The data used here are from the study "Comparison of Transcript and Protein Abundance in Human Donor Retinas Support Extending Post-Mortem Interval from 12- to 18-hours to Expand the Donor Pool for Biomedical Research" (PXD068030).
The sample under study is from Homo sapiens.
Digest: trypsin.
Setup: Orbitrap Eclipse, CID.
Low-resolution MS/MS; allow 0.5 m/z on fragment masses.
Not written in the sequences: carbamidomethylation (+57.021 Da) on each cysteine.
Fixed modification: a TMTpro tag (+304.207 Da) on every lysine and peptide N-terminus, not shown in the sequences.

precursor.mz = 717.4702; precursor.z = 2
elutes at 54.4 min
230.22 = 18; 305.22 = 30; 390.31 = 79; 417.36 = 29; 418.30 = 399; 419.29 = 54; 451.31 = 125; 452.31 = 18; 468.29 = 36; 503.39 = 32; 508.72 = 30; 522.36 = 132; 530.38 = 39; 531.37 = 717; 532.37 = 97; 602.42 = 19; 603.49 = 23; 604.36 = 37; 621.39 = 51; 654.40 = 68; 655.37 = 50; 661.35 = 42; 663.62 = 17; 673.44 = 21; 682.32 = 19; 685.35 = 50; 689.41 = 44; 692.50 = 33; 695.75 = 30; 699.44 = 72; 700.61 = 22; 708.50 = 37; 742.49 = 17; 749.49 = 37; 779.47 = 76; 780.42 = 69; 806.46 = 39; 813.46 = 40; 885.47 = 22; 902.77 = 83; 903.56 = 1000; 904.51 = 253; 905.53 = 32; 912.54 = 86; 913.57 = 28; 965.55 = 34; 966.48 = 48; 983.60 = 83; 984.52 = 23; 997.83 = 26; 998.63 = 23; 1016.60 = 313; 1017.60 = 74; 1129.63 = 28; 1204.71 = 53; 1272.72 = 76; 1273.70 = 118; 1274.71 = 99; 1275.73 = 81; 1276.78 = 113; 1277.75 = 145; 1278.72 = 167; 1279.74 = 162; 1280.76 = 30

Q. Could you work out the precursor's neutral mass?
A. 1432.926 Da, where the mass equals 2 times (m/z − 1.00728).

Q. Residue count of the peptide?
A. Residues: 8.

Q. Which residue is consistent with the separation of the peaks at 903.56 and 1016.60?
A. The two peaks differ by 113.04; this matches leucine or isoleucine (L/I), residue mass 113.08.

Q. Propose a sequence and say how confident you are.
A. LIANPGLK, good, 90%

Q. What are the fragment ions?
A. {"a(1)": 390.31, "b(1)": 418.30, "b(1) M+1": 419.29, "y(1)": 451.31, "y(1) M+1": 452.31, "a(2)": 503.39, "b(2)": 531.37, "b(2) M+1": 532.37, "b(3)": 602.42, "y(3)-H2O": 603.49, "y(3)-NH3": 604.36, "y(3)": 621.39, "b(4)-NH3": 699.44, "b(4)-NH3 M+1": 700.61, "precursor-H2O^2": 708.50, "b(5)": 813.46, "y(6)": 903.56, "y(6) M+1": 904.51, "b(7)-H2O": 965.55, "b(7)": 983.60, "b(7) M+1": 984.52, "y(7)": 1016.60, "y(7) M+1": 1017.60}

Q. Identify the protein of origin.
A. VWFA and cache domain-containing protein 1 (CACHD1, Q5VU97), residues 691 to 698.

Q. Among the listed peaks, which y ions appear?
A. y1, y3, y6 and y7.

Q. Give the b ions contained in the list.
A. b1, b2, b3, b5 and b7.